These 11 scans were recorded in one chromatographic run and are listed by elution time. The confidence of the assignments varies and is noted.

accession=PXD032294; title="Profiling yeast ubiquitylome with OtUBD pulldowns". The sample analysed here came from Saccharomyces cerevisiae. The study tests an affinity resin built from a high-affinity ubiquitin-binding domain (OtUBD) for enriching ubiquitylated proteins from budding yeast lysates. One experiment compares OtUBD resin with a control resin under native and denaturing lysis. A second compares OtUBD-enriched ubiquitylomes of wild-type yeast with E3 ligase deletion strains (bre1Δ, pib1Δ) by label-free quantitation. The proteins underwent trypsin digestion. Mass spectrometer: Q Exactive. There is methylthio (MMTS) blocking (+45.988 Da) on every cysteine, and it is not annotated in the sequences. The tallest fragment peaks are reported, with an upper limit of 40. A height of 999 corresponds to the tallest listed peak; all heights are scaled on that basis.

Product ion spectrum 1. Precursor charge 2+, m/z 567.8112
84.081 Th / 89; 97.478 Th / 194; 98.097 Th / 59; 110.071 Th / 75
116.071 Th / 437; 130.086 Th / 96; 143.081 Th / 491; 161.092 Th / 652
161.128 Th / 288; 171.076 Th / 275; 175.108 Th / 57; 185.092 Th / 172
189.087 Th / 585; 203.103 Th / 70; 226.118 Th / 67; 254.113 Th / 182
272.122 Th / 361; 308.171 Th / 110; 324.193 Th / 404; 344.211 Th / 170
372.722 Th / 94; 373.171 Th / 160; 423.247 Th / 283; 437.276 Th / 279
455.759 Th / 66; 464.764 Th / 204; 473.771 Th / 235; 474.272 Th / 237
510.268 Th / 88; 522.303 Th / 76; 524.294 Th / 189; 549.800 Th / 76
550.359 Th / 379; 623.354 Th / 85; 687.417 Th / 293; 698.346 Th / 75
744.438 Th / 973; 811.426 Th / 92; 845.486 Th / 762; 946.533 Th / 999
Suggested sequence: no peptide assigned

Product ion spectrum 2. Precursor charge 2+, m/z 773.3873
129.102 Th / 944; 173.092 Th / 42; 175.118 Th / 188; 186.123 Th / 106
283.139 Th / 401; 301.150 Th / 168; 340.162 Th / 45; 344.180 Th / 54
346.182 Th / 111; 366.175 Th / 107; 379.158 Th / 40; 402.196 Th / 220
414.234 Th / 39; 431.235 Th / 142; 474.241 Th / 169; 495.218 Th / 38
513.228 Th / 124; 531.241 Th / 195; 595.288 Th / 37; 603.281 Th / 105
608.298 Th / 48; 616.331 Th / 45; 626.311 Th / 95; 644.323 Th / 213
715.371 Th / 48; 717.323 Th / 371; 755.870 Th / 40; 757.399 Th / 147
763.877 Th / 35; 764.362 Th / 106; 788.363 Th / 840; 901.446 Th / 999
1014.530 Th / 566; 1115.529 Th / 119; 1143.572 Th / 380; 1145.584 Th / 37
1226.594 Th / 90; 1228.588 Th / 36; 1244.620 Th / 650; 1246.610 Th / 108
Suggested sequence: no peptide assigned

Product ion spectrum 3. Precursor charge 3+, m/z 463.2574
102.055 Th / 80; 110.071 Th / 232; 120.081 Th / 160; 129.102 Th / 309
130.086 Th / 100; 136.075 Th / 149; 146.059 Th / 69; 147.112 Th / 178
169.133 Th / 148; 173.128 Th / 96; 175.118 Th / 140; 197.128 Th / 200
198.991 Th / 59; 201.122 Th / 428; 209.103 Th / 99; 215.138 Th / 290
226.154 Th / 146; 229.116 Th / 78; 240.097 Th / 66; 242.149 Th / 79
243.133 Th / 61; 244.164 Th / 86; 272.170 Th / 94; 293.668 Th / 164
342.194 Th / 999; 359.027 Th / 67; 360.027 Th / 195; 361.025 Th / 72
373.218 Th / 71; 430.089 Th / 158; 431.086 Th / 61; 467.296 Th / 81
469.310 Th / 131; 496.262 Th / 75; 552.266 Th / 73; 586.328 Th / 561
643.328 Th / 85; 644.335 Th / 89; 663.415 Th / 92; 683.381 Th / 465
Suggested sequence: SIVYELPYYLK
Posterior probability: 40%
Fragment assignments: [(147.112, "y_1"), (586.328, "y_4"), (293.668, "y_4++"), (683.381, "y_5"), (342.194, "y_5++"), (201.122, "b_2"), (129.102, "y_1-H2O"), (130.086, "y_1-NH3"), (173.128, "a_2"), (102.055, "Imm-E"), (136.075, "Imm-Y")]

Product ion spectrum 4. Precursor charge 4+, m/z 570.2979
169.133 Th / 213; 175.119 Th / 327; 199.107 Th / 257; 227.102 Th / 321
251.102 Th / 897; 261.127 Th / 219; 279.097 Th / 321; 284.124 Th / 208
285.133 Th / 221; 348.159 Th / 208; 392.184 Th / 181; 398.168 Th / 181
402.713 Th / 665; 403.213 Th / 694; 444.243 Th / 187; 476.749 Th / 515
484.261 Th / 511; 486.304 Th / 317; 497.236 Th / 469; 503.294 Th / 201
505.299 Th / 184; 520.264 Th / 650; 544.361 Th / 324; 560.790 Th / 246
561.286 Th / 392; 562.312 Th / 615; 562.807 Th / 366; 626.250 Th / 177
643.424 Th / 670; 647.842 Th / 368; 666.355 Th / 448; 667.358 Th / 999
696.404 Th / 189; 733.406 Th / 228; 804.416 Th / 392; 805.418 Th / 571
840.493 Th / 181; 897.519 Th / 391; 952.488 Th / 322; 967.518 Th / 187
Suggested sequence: not identified

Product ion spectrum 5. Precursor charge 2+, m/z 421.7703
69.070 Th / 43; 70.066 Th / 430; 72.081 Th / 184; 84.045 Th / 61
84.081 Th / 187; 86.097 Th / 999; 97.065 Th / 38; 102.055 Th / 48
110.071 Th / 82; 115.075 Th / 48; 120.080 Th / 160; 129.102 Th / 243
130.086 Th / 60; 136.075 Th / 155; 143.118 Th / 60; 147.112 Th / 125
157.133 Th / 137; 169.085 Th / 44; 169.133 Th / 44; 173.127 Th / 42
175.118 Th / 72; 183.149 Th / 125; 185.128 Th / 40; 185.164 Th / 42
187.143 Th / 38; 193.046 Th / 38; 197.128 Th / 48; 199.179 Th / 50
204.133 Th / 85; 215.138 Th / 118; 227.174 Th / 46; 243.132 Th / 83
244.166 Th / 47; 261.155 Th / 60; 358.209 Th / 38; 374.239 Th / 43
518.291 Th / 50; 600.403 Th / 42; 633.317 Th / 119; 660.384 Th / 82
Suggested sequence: IEILLNK
Posterior probability: 65%
Other candidates: IEIILNK, 20%
I/L variants: identical fragment masses.
Fragment assignments (top candidate): [(147.112, "y_1"), (261.155, "y_2"), (374.239, "y_3"), (244.166, "y_4++"), (600.403, "y_5"), (243.132, "b_2"), (129.102, "y_1-H2O"), (130.086, "y_1-NH3"), (215.138, "a_2"), (84.045, "Imm-E-H2O"), (84.081, "Imm-K-NH3"), (86.097, "Imm-L/I"), (102.055, "Imm-E")]

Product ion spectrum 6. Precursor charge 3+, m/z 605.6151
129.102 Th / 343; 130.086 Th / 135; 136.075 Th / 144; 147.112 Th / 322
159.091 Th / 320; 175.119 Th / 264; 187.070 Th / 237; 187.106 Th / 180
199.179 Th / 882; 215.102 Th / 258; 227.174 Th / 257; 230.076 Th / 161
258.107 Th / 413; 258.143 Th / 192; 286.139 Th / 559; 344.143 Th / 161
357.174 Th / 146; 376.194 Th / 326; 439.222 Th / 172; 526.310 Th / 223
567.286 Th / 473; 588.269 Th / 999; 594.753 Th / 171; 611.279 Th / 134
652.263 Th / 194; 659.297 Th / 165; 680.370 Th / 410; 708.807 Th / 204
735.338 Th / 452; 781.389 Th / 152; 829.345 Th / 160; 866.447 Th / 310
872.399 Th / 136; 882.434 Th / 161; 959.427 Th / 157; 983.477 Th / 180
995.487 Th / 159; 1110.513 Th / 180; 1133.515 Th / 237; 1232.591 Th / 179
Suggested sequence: no confident match

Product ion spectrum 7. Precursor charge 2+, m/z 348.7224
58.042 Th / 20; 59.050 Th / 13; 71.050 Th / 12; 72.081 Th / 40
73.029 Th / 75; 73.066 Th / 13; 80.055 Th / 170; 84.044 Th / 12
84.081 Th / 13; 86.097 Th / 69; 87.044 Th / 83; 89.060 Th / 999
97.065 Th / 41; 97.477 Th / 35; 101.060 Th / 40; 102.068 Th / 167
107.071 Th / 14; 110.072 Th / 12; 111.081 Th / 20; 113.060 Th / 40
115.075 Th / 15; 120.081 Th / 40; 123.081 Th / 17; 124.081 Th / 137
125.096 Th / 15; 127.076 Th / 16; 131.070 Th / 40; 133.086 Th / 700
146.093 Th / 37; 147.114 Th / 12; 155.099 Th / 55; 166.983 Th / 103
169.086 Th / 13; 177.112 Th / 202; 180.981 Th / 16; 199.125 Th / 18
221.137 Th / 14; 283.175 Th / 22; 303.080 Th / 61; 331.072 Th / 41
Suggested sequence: unidentified

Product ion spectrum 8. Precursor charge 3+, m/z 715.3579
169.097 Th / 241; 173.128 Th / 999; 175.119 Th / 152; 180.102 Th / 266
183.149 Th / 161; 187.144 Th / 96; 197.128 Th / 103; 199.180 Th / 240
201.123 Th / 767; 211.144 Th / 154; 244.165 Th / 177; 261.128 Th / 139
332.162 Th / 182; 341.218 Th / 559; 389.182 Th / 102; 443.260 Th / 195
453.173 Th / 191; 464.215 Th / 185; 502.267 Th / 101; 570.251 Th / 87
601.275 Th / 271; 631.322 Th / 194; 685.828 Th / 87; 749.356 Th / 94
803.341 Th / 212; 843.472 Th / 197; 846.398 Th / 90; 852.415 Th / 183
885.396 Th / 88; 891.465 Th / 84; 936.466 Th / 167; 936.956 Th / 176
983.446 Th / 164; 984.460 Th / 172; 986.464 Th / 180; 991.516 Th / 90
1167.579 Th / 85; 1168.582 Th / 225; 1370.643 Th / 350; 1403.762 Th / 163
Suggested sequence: unknown

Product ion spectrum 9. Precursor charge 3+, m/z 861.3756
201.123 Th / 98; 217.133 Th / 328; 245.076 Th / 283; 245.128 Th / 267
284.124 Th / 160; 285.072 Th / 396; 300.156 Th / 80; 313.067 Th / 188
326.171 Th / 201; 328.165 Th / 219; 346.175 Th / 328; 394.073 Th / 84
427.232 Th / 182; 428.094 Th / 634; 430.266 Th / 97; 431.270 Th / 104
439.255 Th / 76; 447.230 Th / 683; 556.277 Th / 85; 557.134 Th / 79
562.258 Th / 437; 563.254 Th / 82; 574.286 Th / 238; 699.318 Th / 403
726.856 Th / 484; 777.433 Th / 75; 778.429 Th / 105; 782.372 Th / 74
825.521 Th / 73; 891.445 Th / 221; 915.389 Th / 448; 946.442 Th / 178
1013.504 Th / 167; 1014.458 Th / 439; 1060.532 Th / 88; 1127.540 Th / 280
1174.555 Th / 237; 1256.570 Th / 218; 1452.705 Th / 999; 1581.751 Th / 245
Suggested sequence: none found

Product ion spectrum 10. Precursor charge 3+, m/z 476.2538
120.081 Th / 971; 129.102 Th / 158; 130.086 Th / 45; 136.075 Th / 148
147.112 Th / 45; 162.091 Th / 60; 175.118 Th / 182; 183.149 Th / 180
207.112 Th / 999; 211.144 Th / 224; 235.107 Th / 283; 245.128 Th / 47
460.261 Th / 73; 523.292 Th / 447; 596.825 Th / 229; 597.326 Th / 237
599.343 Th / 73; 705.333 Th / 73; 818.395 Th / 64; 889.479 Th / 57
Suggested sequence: SFFPLIFDRER
Posterior probability: 85%
Cleavages seen: 4 of 10 | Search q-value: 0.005
Fragment assignments: [(175.118, "y_1"), (460.261, "y_3"), (523.292, "y_8++"), (596.825, "y_9++"), (235.107, "b_2"), (705.333, "y_5-NH3"), (207.112, "a_2"), (183.149, "int PL-CO"), (211.144, "int PL"), (245.128, "int FP"), (120.081, "Imm-F"), (597.326, "y_9++ 13C")]

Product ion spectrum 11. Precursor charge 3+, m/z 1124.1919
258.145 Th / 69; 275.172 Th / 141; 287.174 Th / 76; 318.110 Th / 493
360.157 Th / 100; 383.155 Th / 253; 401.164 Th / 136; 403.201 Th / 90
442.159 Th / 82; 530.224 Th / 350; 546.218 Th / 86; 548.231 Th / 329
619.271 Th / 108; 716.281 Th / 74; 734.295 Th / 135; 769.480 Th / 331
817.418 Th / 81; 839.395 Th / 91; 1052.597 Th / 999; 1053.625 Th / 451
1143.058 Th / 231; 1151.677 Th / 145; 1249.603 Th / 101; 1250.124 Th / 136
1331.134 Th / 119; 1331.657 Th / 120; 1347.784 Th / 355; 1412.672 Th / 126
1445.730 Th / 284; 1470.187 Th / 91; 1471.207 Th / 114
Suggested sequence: not identified